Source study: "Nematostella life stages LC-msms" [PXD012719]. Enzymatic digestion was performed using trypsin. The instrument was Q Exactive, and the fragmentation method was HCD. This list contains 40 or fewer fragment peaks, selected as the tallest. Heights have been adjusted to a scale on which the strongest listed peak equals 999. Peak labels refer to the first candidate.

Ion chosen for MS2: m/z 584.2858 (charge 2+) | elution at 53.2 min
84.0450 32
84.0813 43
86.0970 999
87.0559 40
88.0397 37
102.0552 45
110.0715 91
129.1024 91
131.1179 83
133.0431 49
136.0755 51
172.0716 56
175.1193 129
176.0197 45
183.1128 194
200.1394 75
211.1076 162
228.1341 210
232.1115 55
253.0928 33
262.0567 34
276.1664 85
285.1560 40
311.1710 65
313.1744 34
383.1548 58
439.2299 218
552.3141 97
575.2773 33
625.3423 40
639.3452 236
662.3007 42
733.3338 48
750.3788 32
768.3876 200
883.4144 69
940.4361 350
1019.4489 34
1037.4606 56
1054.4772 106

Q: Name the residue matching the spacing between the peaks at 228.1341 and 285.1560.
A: Between the peaks lies a gap of 57.0219, matching glycine (G), for which the residue mass is 57.0215.

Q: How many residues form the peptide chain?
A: Peptide length = 10 residues.

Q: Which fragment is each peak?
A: 175.12 is y1, 276.17 is y2, 439.23 is y3, 552.31 is y4, 639.35 is y5, 768.39 is y6, 883.41 is y7, 940.44 is y8, 1054.48 is y9, 228.13 is b2, 285.16 is b3, 311.17 is y5-H2O^2, 750.38 is y6-H2O, 1037.46 is y9-NH3, 211.11 is b2-NH3, 383.15 is b4-NH3, 200.14 is a2, 575.28 is prec-H2O^2, 172.07 is int NG, 84.05 is imm E-H2O, 86.10 is imm L/I, 87.06 is imm N, 88.04 is imm D, 102.06 is imm E, 136.08 is imm Y

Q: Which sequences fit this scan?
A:
1. LNGDESIYTR (confidence 99%)

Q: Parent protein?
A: Protein DD3-3 (NEMVEDRAFT_v1g237252, A7SGR6), residues 197 to 206.